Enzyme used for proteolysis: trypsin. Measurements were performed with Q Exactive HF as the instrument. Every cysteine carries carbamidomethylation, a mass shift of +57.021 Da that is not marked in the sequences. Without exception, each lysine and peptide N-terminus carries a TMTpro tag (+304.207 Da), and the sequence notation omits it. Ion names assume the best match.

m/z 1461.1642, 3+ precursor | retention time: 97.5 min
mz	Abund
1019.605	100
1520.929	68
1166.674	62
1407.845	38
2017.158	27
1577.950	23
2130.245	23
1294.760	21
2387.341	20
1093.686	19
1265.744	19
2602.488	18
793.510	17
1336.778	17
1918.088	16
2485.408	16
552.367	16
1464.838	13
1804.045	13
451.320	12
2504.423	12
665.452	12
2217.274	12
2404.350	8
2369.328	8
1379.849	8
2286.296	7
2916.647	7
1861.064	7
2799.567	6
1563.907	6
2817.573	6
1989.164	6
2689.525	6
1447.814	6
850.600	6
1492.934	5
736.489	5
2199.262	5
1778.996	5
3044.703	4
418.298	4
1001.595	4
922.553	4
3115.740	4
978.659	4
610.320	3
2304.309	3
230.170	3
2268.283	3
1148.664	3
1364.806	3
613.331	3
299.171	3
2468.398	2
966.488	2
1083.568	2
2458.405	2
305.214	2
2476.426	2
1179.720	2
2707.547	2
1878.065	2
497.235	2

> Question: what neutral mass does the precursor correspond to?
Subtract 1.00728 from the m/z and multiply the result by 3: 4380.471 Da.

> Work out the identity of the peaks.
{"int(VQA)": 299.171, "whole tag": 305.214, "b1": 418.298, "y1": 451.320, "y2": 552.367, "y3": 665.452, "y4": 736.489, "y5": 793.510, "b2": 850.600, "y6": 922.553, "b3": 978.659, "y7-H2O": 1001.595, "y7": 1019.605, "b4": 1093.686, "y8-H2O": 1148.664, "y8": 1166.674, "y9": 1265.744, "b6": 1294.760, "y10": 1336.778, "a7": 1379.849, "b7": 1407.845, "y11-NH3": 1447.814, "y11": 1464.838, "a8": 1492.934, "b8": 1520.929, "y12": 1563.907, "b9": 1577.950, "y14": 1778.996, "b11": 1804.045, "b12": 1861.064, "y15": 1878.065, "b13": 1918.088, "a14": 1989.164, "b14": 2017.158, "b15": 2130.245, "b16-H2O": 2199.262, "b16": 2217.274, "b17-H2O": 2286.296, "b17": 2304.309, "b18-H2O": 2387.341, "a19": 2476.426, "b19": 2504.423}

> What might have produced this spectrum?
IKQDSNLIGPEGGVLSSTVVSQVQAVFPEGALTK (99%)

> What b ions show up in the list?
b1, b2, b3, b4, b6, b7, b8, b9, b11, b12, b13, b14, b15, b16, b17 and b19.